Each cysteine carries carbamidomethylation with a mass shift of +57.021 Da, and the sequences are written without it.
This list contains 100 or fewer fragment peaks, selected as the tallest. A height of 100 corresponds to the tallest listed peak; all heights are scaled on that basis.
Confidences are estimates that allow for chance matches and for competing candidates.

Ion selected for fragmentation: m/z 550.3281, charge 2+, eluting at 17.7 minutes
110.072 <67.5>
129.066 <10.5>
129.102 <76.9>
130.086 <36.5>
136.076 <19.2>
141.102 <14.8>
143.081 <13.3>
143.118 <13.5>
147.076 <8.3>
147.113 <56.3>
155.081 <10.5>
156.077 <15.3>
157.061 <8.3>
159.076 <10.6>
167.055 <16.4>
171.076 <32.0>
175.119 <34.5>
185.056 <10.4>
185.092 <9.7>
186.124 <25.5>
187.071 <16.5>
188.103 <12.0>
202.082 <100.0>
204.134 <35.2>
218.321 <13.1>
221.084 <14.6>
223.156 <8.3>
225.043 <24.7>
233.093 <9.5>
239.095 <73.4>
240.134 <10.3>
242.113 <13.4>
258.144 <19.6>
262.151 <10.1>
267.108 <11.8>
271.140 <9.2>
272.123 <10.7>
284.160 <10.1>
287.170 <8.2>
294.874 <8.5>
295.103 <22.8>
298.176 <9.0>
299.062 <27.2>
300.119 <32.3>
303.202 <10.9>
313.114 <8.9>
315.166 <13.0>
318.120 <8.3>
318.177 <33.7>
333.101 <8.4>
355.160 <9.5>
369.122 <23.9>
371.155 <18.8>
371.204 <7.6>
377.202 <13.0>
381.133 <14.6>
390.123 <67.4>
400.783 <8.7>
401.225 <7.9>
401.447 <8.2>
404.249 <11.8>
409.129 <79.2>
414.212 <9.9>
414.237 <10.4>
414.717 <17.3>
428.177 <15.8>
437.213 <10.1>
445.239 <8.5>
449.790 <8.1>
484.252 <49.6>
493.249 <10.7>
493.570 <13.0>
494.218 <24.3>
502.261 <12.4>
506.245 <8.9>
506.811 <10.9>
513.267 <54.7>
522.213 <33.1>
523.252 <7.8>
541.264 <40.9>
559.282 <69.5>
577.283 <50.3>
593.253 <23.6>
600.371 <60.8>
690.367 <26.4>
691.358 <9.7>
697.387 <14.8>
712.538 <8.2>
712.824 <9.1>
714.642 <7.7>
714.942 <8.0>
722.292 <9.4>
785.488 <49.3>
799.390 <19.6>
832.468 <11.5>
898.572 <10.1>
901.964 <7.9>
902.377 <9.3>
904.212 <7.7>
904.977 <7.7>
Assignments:
129.102: y1-H2O
130.086: y1-NH3
147.113: y1
185.056: b2-NH3
186.124: y2-H2O
202.082: b2
204.134: y2
240.134: internal-TVG-H2O
258.144: internal-TVG
287.170: a3
298.176: internal-PVT
303.202: y3
315.166: b3
355.160: b4-NH3
404.249: y4
449.790: y9++
506.811: y10++
600.371: y6
785.488: y8
898.572: y9
Peptide call: SNIGKPVTVGK
ID confidence: 0.99
Mods: none; Mass error: +1.8 ppm; Matched intensity: 27%; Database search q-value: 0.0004; From protein: WD40 repeat protein (A0A0F7SSH5); Position in protein: 1078-1088; Precursor neutral mass: 1098.642 Da; Residues whose order the peaks leave open: G4-K5, P6-V7

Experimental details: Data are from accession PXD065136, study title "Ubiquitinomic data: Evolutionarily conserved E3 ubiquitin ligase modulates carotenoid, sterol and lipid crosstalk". Material from Phaffia rhodozyma was analysed. Sample details: strain: CBS 6938; material: cells; time: 12 h culture; extract: K-ε-GG ubiquitin remnant peptide enrichment. The sample was digested using trypsin. MS/MS on Q Exactive HF-X, fragmentation by HCD.